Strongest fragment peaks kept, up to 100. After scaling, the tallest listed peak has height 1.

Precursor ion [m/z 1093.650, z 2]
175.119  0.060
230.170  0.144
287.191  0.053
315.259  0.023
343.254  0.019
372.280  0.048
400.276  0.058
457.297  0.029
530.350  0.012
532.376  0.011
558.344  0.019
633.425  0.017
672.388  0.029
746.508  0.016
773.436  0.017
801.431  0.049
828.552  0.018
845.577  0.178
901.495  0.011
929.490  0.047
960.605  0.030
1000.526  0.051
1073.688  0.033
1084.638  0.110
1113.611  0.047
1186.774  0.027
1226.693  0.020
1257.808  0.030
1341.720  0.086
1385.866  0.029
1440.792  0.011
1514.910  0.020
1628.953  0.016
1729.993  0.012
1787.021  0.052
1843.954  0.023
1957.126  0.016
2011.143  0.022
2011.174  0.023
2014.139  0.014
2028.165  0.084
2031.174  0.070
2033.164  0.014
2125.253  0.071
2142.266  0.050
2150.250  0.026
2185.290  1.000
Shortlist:
- [+229.1629]-GIGTNEQAIIDVLTK[+229.1629]R (prob. 0.99)
Mods: a TMT 6/10/11-plex tag on the N-terminus and a TMT 6/10/11-plex tag on K15 | Elemental formula: C90[13C]8H170N24[15N]2O29 | Calculated mass: 2185.2836 Da | Share of listed intensity explained: 49% | Cleavages seen: 15 of 15 | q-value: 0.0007 | Observed mass: 2185.285 Da | Stretches of unproven order: none
Identified fragments:
y1	175.119
y2	532.376
y3	633.425
y4	746.508
y5	845.577
y6	960.605
y7	1073.688
y8	1186.774
y9	1257.808
y10	1385.866
y11	1514.910
y12	1628.953
y13	1729.993
y14	1787.021
b1	287.191
b2	400.276
b3	457.297
b4	558.344
b5	672.388
b6	801.431
b7	929.490
b8	1000.526
b9	1113.611
b10	1226.693
b11	1341.720
b12	1440.792
y5-NH3	828.552
a2	372.280
a4	530.350
a6	773.436
a7	901.495
prec-H2O++	1084.638
cleaved tag	230.170

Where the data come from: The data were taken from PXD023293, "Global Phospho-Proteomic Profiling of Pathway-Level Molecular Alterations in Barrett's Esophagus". The sample analysed here came from Homo sapiens. Experimental condition: material: esophageal biopsy; multiplexed: Barrett's esophagus, paired adjacent normal and non-Barrett's control biopsies. The protease used was trypsin. Mass spectrometer: Q Exactive HF-X. The software merged each recognised isotope cluster into one peak at charge 1.